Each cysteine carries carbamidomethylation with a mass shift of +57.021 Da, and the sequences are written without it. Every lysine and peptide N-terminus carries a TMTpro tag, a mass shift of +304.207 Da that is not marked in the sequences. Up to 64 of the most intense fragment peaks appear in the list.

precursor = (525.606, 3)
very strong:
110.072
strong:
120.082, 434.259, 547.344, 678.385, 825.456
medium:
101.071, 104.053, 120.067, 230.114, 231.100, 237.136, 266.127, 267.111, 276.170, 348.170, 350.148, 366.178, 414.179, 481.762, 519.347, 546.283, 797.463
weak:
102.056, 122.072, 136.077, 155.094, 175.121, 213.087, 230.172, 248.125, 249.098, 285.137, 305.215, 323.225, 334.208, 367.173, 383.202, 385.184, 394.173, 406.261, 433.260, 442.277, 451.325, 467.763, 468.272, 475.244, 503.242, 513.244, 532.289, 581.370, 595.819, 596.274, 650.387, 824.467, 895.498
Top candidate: ELMFHEVHQT
Confidence: almost certain
Mods: only the fixed ones
Chemical formula: C64[13C]7H108N16[15N]2O20S
Explained intensity: 85%
Backbone bonds with an ion: 9 of 9
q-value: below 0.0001
Protein's organism: Mus musculus
Measured neutral mass: 1573.796 Da
Residues the ladder does not order: none
Peak identities: 101.07 [immonium Q], 102.06 [y1-H2O], 104.05 [immonium M], 110.07 [immonium H], 120.07 [y1], 120.08 [immonium F], 230.11 [y2-H2O], 231.10 [y2-NH3], 237.14 [internal VH], 248.13 [y2], 249.10 [internal HE-H2O], 266.13 [internal HQ], 267.11 [internal HE], 285.14 [internal FH], 305.22 [whole tag], 348.17 [internal HEV-H2O], 366.18 [internal HEV], 367.17 [y3-H2O], 385.18 [y3], 406.26 [a1], 414.18 [internal FHE], 434.26 [b1], 481.76 [b5++], 503.24 [internal HEVH], 519.35 [a2], 546.28 [b6++], 547.34 [b2], 595.82 [b7++], 596.27 [y5-NH3], 650.39 [a3], 678.39 [b3], 797.46 [a4], 825.46 [b4]

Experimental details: The biological source of the sample is Mus musculus. The sample: material: medial prefrontal cortex. Digestion enzyme: trypsin. Source instrument: Orbitrap Fusion Lumos.